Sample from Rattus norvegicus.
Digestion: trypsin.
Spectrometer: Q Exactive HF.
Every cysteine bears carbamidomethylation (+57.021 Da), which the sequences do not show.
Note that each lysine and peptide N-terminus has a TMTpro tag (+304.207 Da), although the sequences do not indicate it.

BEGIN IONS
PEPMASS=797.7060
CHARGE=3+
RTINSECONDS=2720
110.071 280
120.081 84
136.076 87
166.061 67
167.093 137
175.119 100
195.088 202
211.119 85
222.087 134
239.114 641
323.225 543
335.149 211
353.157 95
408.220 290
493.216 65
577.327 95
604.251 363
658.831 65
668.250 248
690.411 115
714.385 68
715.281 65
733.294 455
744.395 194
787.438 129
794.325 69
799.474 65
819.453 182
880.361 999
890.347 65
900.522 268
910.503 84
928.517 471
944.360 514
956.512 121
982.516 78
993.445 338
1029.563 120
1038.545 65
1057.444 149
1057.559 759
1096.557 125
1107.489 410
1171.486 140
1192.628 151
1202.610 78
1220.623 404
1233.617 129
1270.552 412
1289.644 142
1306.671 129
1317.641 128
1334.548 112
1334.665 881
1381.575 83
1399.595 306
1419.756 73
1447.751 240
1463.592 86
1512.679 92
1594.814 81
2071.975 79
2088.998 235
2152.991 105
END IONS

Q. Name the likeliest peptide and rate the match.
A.
- THNSALEYNIFEGM[Oxidation]ECR (almost certain)

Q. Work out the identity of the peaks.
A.
m/z 110.071: Imm-H
m/z 120.081: Imm-F
m/z 136.076: Imm-Y
m/z 175.119: y1+
m/z 335.149: y2+
m/z 408.220: b5++
m/z 604.251: y5-CH4SO+
m/z 658.831: b9-H2O++
m/z 668.250: y5+
m/z 733.294: y6-CH4SO+
m/z 744.395: b4+
m/z 880.361: y7-CH4SO+
m/z 900.522: a6+
m/z 910.503: b6-H2O+
m/z 928.517: b6+
m/z 944.360: y7+
m/z 993.445: y8-CH4SO+
m/z 1029.563: a7+
m/z 1057.444: y8+
m/z 1057.559: b7+
m/z 1107.489: y9-CH4SO+
m/z 1171.486: y9+
m/z 1192.628: a8+
m/z 1202.610: b8-H2O+
m/z 1220.623: b8+
m/z 1270.552: y10-CH4SO+
m/z 1306.671: a9+
m/z 1317.641: b9-NH3+
m/z 1334.548: y10+
m/z 1334.665: b9+
m/z 1399.595: y11-CH4SO+
m/z 1419.756: a10+
m/z 1447.751: b10+
m/z 1463.592: y11+
m/z 1512.679: y12-CH4SO+
m/z 1594.814: b11+
m/z 2152.991: b16-CH4SO+